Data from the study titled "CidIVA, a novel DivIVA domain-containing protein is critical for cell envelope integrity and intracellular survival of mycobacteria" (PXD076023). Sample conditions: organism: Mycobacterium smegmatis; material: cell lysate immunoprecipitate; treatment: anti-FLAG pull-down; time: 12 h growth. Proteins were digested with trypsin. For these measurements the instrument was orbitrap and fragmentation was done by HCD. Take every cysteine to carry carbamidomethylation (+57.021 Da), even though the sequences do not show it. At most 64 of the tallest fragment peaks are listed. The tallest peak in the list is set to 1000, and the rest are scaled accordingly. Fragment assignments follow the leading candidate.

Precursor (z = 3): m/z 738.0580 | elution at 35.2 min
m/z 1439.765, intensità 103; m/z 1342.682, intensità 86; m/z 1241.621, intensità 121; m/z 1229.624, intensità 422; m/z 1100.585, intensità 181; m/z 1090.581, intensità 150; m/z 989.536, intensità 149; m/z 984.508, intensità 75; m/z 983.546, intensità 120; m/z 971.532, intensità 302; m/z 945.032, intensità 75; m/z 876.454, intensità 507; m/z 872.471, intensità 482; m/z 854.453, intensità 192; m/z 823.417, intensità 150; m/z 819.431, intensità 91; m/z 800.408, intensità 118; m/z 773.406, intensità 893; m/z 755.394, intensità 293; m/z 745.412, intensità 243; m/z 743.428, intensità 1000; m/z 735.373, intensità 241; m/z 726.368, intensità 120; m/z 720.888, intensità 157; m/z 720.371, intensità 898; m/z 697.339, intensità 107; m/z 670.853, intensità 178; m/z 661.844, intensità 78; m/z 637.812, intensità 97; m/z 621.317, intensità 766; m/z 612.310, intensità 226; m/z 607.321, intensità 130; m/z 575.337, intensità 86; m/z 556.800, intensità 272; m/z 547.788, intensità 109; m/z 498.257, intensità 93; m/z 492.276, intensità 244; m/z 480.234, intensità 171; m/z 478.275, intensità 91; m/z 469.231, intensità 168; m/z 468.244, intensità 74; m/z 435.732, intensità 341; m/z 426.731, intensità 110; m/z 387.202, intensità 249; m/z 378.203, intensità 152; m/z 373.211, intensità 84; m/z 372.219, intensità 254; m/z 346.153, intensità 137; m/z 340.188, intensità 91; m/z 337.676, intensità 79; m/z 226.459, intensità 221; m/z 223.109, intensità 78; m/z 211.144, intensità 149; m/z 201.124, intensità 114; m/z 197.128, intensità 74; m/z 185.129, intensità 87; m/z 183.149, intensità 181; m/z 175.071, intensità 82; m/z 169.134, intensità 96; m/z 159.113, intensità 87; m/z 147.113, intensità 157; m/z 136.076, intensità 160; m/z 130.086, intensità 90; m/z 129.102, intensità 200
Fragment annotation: {"147.11": "y1 +K", "575.34": "y5", "743.43": "y7 +PA", "372.22": "y7 2+", "872.47": "y8 +E", "971.53": "y9 +V", "1100.59": "y10 +E", "1229.62": "y11 +E", "1439.77": "y13 +PI", "945.03": "y17 2+", "480.23": "b4", "337.68": "b6 2+ +PP", "773.41": "b7 +V", "387.20": "b7 2+", "435.73": "b8 2+ +P", "983.55": "b9 +I", "492.28": "b9 2+", "556.80": "b10 2+ +E", "1241.62": "b11 +E", "621.32": "b11 2+", "670.85": "b12 2+ +V", "735.37": "b13 2+ +E", "819.43": "b15 2+ +PA", "129.10": "y1-H2O", "130.09": "y1-NH3", "854.45": "y8-H2O", "755.39": "b7-H2O", "378.20": "b7-H2O 2+", "426.73": "b8-H2O 2+", "547.79": "b10-H2O 2+", "612.31": "b11-H2O 2+", "661.84": "b12-H2O 2+", "726.37": "b13-H2O 2+", "745.41": "a7", "169.13": "int(PV-CO)", "183.15": "int(PI-CO)", "197.13": "int(PV)", "211.14": "int(PI)", "340.19": "int(PIE)", "469.23": "int(PIEE)", "498.26": "int(PASEI)", "697.34": "int(PIEEVE)"}
Candidate sequences:
#1 EGHRPPVPIEEVEPASEIVK [0.99]
Modified residues: none
Monoisotopic mass: 2211.1535 Da
Precursor error: -0.6 ppm
Bond coverage: 12 of 19